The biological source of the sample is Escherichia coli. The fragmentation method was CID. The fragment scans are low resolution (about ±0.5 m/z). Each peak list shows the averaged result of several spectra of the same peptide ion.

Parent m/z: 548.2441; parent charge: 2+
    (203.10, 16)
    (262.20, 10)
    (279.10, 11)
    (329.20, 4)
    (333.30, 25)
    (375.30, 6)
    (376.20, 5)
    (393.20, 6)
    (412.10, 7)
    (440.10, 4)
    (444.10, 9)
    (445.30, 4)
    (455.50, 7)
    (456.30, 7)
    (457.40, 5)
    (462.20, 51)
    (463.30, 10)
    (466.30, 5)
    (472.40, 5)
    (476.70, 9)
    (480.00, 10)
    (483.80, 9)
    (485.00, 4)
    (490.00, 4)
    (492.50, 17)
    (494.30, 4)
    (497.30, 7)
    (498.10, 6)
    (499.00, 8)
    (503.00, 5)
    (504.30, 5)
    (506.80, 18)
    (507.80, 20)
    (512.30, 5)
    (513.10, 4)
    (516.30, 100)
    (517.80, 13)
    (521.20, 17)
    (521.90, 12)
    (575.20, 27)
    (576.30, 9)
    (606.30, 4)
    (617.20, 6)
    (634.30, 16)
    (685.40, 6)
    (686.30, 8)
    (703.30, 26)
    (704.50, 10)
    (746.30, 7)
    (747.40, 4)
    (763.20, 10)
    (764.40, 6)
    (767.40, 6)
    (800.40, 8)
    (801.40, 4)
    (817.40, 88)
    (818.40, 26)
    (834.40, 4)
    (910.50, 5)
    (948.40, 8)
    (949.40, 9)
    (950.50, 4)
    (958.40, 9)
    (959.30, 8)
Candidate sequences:
1) M[Oxidation]MNQIEADK (90%)
2) MM[Oxidation]NQIEADK (10%)
Positional isomers that this scan does not fully resolve.
Modifications: oxidation on M1
Calculated monoisotopic mass: 1094.4736 Da
Protein match: Biotin carboxyl carrier protein of acetyl-CoA carboxylase (accB, P0ABD8)
Residues: 123-131
Protein's organism: Escherichia coli
Order not shown by the fragments: none
Matched peaks, taking the likeliest candidate: 262.20: y2, 333.30: y3, 462.20: y4, 575.20: y5, 703.30: y6, 817.40: y7, 948.40: y8, 279.10: b2, 393.20: b3, 521.20: b4, 634.30: b5, 763.20: b6, 834.40: b7, 949.40: b8, 685.40: y6-H2O, 686.30: y6-NH3, 800.40: y7-NH3, 617.20: b5-NH3, 746.30: b6-NH3, 606.30: a5, 463.30: y4 isotope, 576.30: y5 isotope, 747.40: b6-NH3 isotope, 801.40: y7-NH3 isotope, 818.40: y7 isotope, 950.50: b8 isotope